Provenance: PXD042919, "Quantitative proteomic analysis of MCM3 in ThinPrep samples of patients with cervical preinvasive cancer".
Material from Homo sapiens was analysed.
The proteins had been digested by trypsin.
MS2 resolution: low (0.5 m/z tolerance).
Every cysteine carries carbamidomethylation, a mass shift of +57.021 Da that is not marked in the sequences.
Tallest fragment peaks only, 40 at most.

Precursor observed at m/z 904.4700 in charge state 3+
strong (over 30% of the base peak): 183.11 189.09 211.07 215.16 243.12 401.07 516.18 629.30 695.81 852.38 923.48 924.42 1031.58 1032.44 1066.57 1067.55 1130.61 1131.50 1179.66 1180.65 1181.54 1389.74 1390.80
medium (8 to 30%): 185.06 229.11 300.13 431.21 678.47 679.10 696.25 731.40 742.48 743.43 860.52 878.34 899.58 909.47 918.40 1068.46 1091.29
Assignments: 215.16 a2, 243.12 b2, 300.13 b6^2, 516.18 y8^2, 678.47 b13^2, 679.10 y11^2, 731.40 y6, 899.58 y7-H2O, 1031.58 y8, 1130.61 y9, 1131.50 y9 iso1
Match: LEEIGGGQKVNDDIIVNWVNETLR
Assignment confidence: 0.60